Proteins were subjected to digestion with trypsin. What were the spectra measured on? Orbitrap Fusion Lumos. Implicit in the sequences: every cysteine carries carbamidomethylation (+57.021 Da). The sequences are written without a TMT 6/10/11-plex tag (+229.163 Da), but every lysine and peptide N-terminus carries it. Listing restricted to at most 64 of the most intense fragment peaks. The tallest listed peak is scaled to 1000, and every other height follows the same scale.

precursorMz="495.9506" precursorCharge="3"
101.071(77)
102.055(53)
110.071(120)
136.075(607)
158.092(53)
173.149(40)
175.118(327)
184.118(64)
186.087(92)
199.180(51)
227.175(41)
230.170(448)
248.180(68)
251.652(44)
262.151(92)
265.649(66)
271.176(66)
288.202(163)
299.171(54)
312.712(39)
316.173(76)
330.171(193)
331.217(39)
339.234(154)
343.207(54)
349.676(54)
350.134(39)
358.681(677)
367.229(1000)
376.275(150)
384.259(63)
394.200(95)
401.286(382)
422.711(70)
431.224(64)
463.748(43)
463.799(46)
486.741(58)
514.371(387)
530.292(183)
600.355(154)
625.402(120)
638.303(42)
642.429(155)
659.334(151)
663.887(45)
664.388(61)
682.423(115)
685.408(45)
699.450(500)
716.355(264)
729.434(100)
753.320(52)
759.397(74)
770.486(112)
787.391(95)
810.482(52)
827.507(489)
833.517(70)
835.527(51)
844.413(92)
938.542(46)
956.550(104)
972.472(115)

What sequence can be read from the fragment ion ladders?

The 3+ precursor at m/z 495.9506 corresponds to a neutral mass of 1484.830 Da.

y series, read from the C-terminus, beginning at water plus a proton (19.018):
y1 175.118: +156.100 = R
y2 288.202: +113.084 = L/I
y3 401.286: +113.084 = L/I
y4 514.371: +113.085 = L/I
y5 642.429: +128.058 = Q
y6 699.450: +57.021 = G
y7 770.486: +71.036 = A
y8 827.507: +57.021 = G
y9 956.550: +129.043 = E
From the last y ion to the whole peptide (MH+): 529.29 = possibly H + Y, or N + W, after taking off the terminal +229.16 (order not shown)

Reading from the N-terminal end, the b series starts at a proton (1.007):
b1 367.229: +366.222 = H with the terminal +229.16
b2 530.292: +163.063 = Y
b3 659.334: +129.042 = E
b4 716.355: +57.021 = G
b5 787.391: +71.036 = A
b6 844.413: +57.022 = G
b7 972.472: +128.059 = Q

Result: HYEGAGQILIR, 1484.830 Da (calculated). The masses do not tell L from I, so that choice is not read from the ladders.

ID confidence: high
Assigned peaks:
* 175.118 = y_1 +R
* 288.202 = y_2 +I
* 401.286 = y_3 +L
* 514.371 = y_4 +I
* 642.429 = y_5 +Q
* 699.450 = y_6 +G
* 770.486 = y_7 +A
* 827.507 = y_8 +G
* 956.550 = y_9 +E
* 367.229 = b_1 +H
* 184.118 = b_1 2+
* 530.292 = b_2 +Y
* 265.649 = b_2 2+
* 659.334 = b_3 +E
* 330.171 = b_3 2+
* 716.355 = b_4 +G
* 358.681 = b_4 2+
* 787.391 = b_5 +A
* 394.200 = b_5 2+
* 844.413 = b_6 +G
* 422.711 = b_6 2+
* 972.472 = b_7 +Q
* 486.741 = b_7 2+
* 158.092 = y_1-NH3
* 271.176 = y_2-NH3
* 384.259 = y_3-NH3
* 625.402 = y_5-NH3
* 682.423 = y_6-NH3
* 810.482 = y_8-NH3
* 938.542 = y_9-H2O
* 349.676 = b_4-H2O 2+
* 339.234 = a_1
* 759.397 = a_5
* 186.087 = internal GQ
* 199.180 = internal IL-CO
* 227.175 = internal IL
* 299.171 = internal GQI
* 350.134 = internal YEG
* 101.071 = imm. Q
* 102.055 = imm. E
* 110.071 = imm. H
* 136.075 = imm. Y
* 230.170 = cleaved tag